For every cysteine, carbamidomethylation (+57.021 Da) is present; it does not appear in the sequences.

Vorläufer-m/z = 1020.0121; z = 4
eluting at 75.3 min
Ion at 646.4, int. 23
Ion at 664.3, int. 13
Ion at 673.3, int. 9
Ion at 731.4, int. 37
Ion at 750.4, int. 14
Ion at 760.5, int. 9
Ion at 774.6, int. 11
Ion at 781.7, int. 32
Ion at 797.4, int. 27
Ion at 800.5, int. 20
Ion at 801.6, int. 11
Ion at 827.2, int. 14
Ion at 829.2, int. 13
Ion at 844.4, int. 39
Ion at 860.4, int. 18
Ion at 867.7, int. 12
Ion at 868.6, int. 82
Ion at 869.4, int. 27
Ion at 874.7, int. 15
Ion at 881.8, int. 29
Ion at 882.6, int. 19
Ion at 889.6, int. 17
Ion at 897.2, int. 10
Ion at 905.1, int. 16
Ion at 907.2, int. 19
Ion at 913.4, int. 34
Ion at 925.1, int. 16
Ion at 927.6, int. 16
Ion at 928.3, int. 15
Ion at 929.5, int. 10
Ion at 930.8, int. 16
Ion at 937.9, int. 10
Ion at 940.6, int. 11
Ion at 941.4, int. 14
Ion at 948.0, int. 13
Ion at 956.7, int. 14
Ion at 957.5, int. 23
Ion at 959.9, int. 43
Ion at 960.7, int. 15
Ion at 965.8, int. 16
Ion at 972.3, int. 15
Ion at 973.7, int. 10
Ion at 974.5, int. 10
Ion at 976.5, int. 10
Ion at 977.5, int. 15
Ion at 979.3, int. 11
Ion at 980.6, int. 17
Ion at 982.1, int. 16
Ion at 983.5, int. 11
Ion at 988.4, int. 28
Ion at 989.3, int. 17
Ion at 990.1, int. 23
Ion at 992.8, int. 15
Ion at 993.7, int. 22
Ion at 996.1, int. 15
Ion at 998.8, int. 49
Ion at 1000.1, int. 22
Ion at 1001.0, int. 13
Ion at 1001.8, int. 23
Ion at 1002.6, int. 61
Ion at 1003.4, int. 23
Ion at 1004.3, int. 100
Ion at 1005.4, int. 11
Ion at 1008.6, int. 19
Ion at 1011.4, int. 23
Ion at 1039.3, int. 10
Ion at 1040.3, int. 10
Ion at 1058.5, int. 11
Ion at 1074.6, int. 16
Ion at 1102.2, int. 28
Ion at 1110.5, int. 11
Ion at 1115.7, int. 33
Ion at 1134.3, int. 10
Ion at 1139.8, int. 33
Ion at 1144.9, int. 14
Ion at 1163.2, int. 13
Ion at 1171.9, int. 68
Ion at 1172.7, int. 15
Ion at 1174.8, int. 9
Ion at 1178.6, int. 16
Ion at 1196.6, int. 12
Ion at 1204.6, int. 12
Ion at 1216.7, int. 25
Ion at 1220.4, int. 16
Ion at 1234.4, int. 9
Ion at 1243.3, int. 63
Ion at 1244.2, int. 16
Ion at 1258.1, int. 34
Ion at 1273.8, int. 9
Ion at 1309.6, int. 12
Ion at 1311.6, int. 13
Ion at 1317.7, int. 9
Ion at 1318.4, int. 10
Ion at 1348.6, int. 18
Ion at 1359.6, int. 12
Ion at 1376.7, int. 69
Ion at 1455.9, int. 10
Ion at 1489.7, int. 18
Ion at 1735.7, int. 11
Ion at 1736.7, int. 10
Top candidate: LQGSM[+15.9949]LKPSSLVVVHPLAKPGADPCLYQNGGCEHICK
Probability: 0.90
Modified residues: oxidation on M5
Theoretical neutral mass: 4076.0104 Da
Precursor error: +2.2 ppm
Intensity explained: 17%
Backbone bonds with an ion: 6 of 36
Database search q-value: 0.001
Organism: Homo sapiens
Precursor neutral mass: 4076.019 Da
Stretches of unproven order: L1-L6, K7-V14, P16-D23, C25-Q28, N29-K37
Fragment annotation: 646.4 b_6, 781.7 b_23+++, 868.6 y_14++, 1074.6 y_9, 1171.9 b_23++, 1220.4 b_24++, 1243.3 y_22++, 1311.6 y_23++, 1455.9 b_14, 1735.7 y_14, 1736.7 y_14 M+1

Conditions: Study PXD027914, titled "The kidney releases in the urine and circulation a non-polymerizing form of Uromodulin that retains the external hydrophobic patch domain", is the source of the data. Sample species: Homo sapiens. Recorded for this sample: method: Orbitrap Fusion Lumos, trypsin digest, CID. The proteins had been digested by trypsin. The method of fragmentation was CID. Fragment m/z values are accurate only to about 0.5.